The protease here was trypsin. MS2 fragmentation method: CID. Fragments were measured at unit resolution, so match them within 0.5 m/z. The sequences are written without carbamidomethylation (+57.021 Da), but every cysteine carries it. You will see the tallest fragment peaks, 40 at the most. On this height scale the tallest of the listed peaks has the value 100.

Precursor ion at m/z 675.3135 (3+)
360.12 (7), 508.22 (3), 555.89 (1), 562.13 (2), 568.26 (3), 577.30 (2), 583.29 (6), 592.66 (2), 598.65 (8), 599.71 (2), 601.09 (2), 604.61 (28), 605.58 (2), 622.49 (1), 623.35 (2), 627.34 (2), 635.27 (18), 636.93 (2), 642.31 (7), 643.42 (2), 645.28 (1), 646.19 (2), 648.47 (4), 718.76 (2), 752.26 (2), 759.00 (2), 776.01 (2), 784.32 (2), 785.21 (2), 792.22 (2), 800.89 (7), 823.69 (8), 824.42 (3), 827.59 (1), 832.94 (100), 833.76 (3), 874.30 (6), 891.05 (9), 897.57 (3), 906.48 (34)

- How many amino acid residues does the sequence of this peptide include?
  The peptide has 17 residues.

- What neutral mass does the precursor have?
  The neutral mass is 2022.919 Da, from (m/z − 1.00728) × 3.

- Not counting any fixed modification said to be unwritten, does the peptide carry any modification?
  Yes, namely oxidation on M3 and oxidation on M7.

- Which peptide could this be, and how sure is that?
  VIM(ox)PMVM(ox)HTEAEDVSFR
Confidence: high
Other possibilities: VIM(ox)PM(ox)VMHTEAEDVSFR - very low
Same sequence; the site is what is uncertain.

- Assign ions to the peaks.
  360.12: b3+
508.22: y4+
604.61: y15+++
784.32: y13++
823.69: y14-H2O++ or y7+
832.94: y14++
906.48: y15++

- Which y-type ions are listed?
  y4, y13, y14 and y15.

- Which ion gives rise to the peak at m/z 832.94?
  You are looking at y14++ at m/z 832.94, which corresponds to the last 14 residues (PMVMHTEAEDVSFR), charge 2+.